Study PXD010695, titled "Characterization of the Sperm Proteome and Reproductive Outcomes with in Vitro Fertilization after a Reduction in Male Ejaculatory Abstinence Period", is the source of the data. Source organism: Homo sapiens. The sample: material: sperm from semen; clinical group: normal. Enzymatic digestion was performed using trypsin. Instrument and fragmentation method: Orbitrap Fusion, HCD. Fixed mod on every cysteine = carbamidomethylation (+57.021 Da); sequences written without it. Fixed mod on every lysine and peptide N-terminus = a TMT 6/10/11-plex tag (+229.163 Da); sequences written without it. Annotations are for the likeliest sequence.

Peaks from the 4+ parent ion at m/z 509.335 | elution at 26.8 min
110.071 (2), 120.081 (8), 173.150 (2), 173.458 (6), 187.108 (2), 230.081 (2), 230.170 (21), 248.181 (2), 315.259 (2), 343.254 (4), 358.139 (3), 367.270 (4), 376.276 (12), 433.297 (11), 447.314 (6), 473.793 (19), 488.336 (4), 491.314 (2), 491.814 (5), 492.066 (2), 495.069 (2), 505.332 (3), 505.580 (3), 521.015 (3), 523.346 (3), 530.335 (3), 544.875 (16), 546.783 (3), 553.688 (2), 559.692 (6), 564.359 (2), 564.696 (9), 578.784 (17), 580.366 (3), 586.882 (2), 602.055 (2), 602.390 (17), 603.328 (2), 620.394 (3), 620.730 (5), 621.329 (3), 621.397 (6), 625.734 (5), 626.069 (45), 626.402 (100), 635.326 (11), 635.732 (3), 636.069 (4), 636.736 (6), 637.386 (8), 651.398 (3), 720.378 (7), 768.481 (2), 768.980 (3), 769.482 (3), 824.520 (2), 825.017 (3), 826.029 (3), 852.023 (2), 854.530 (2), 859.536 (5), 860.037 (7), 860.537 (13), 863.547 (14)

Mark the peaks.
* 230.170 = whole tag
* 315.259 = a1
* 343.254 = b1
* 367.270 = y2++
* 376.276 = y1
* 473.793 = b4++
* 488.336 = y4++
* 521.015 = y7+++
* 530.335 = b5++
* 544.875 = y5++
* 553.688 = b8+++
* 564.696 = y8+++
* 586.882 = b6++
* 602.390 = y6++
* 651.398 = b7++

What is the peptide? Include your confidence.
* IMKDILEKK, probability 99%

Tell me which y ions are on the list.
y1, y2, y4, y5, y6, y7 and y8.

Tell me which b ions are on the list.
b1, b4, b5, b6, b7 and b8.